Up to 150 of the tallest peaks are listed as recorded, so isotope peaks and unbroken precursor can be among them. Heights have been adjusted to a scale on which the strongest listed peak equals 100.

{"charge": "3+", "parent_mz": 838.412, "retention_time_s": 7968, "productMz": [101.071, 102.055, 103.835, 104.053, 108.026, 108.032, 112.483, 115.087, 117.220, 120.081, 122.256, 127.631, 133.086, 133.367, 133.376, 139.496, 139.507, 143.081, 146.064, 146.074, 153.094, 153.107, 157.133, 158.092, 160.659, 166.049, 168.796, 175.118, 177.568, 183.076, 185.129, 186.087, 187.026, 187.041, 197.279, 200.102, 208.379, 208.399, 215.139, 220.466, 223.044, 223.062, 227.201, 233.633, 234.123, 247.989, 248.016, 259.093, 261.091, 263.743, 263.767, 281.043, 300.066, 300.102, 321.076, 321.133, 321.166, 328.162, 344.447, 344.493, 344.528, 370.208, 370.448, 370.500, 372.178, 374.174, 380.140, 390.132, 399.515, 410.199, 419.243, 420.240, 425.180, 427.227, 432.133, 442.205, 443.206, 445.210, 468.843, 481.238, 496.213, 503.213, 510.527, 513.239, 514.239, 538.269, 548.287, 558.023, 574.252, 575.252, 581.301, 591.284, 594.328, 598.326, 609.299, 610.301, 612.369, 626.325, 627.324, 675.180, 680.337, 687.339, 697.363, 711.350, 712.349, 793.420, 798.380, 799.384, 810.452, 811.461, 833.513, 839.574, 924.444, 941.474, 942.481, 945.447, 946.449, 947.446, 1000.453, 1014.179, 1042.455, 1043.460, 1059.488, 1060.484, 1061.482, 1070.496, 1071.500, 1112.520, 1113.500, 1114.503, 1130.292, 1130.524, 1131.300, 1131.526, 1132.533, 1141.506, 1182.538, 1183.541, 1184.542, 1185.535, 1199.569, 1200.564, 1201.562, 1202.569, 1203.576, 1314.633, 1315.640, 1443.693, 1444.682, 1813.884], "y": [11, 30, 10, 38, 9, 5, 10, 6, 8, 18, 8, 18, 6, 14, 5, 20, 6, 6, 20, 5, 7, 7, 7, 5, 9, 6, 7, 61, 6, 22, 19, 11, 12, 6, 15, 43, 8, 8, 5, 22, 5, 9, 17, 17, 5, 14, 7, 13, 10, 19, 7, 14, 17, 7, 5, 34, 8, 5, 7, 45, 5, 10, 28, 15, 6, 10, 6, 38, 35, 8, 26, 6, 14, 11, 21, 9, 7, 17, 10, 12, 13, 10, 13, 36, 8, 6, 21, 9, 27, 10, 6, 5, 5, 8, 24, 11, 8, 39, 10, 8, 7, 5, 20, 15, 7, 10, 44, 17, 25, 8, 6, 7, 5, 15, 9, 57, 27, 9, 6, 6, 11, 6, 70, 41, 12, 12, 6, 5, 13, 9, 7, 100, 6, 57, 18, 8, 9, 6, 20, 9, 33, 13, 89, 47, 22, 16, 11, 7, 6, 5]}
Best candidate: AQQNAIALMEEIAANFSYEMIR
Reliability: 99%
Elemental formula: C109H173N29O35S2; Share of listed intensity explained: 65%; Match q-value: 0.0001; Neutral mass: 2512.214 Da; Order not fixed by the main ion series: A1-Q2, M20-I21
What each peak is: y1 (175.12), y3 (419.24), y4 (548.29), y5 (711.35), y6 (798.38), y7 (945.45), y8 (1059.49), y9 (1130.52), y10 (1201.56), y11 (1314.63), y12 (1443.69), b2 (200.10), b3 (328.16), b4 (442.21), b5 (513.24), b6 (626.33), b7 (697.36), b8 (810.45), b9 (941.47), b11 (1199.57), y1-17 (158.09), y8-17 (1042.46), y9-18 (1112.52), y9-17 (1113.50), y10-17 (1184.54), b2-17 (183.08), b4-17 (425.18), b5-17 (496.21), b6-17 (609.30), b7-17 (680.34), b8-17 (793.42), b11-17 (1182.54), a6 (598.33), internal AA-28 (115.09), internal AA (143.08), internal AI-28 (157.13), internal AI (185.13), internal NA (186.09), internal EE (259.09), internal ME (261.09), internal NAIA (370.21), internal EEI (372.18), internal LME (374.17), internal MEE (390.13), internal QNAI (427.23), internal ALME (445.21), internal LMEE (503.21), Q immonium (101.07), E immonium (102.06), M immonium (104.05), F immonium (120.08), b5 M+1 (514.24), b6-17 M+1 (610.30), b6 M+1 (627.32), y5 M+1 (712.35), y6 M+1 (799.38), b8 M+1 (811.46), b9 M+1 (942.48), y7 M+1 (946.45), y7 M+2 (947.45), y8-17 M+1 (1043.46), y8 M+1 (1060.48), y8 M+2 (1061.48), y9-17 M+1 (1114.50), y9 M+1 (1131.53), y9 M+2 (1132.53), b11-17 M+1 (1183.54), y10-17 M+1 (1185.54), b11 M+1 (1200.56), y10 M+1 (1202.57), y10 M+2 (1203.58), y11 M+1 (1315.64)

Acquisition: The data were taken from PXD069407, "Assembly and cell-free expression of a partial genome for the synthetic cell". Conditions of this sample: material: cell-free expression reaction (PURE system); time: 16 h at 37 °C; extract: tryptic digest. The enzyme used for digestion was trypsin. Analysis was carried out on Q Exactive.